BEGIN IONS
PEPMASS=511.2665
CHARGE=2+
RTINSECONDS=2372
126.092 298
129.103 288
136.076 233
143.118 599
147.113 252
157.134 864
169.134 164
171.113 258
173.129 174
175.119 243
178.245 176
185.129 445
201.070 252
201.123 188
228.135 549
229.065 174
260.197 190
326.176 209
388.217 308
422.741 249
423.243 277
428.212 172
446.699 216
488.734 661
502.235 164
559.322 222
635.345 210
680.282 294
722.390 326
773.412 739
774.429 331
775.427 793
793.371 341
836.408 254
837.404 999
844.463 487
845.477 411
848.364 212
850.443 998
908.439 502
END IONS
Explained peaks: 147.113 y1 +K, 260.197 y2 +L, 635.345 y5 +LM[Oxidation]D, 837.404 y7 +SD, 908.439 y8 +A, 185.129 b2 +LA, 129.103 y1-H2O, 157.134 a2
Plausible peptides: {"LASDLM[Oxidation]DLK": "secure"}
Molecular formula: C43H76N10O16S | Precursor error: +2.2 ppm | Bonds covered: 5 of 8 | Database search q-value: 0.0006 | Measured neutral mass: 1020.518 Da | Specificity: one end was not made by the enzyme | Stretches of unproven order: S3-D4, L5-D7

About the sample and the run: The sample was taken from Moorella thermoacetica ATCC 39073. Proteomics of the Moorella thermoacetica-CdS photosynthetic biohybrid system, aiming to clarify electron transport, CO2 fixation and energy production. Conditions of this sample: strain: ATCC 39073. Digestion of the proteins employed trypsin. Spectra from Orbitrap Fusion Lumos, fragmentation method HCD.